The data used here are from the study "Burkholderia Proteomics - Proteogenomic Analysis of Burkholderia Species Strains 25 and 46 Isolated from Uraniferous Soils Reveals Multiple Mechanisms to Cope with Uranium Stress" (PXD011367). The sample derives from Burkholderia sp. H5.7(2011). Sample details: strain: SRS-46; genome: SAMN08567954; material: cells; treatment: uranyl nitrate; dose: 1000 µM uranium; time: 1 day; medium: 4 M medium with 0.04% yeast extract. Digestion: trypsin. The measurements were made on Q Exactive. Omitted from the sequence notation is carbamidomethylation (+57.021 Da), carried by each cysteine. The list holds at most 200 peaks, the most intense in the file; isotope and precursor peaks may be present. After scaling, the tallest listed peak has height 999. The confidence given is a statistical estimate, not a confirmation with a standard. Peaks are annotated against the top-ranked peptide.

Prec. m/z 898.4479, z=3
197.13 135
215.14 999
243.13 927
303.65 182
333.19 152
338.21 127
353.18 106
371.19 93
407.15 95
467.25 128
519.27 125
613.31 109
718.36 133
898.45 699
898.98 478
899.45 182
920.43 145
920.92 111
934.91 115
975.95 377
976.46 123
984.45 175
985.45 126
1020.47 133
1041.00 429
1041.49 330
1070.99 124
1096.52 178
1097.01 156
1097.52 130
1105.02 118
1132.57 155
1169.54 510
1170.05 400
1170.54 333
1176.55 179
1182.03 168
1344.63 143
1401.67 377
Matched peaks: y2 +WK (333.19), y3 +W (519.27), y5 +AQ (718.36), y9 (1132.57), y11 +PD (1344.63), y12 +G (1401.67), y16++ (920.43), y17++ +Q (984.45), y18++ +L (1041.00), y19++ +Q (1105.02), y20++ +E (1169.54), b2 +EL (243.13), b5 +IEQ (613.31), y17-NH3++ (975.95), y19-NH3++ (1096.52), b3-H2O (338.21), b4-H2O (467.25), a2 (215.14), y18++ 13C (1041.49), y19-NH3++ 13C (1097.01), y19-NH3++ 13C2 (1097.52), y20++ 13C (1170.05)
Proposed sequence: ELIEQLQTAEHGPDTEALAQWWK
How sure: 99%
Theoretical neutral mass: 2692.3133 Da; Precursor error: +3.2 ppm; Backbone bonds with an ion: 12 of 22; Measured neutral mass: 2692.322 Da; Order taken from the database: E1-L2, T8-H11, P13-D14, T15-L18, A19-Q20, W22-K23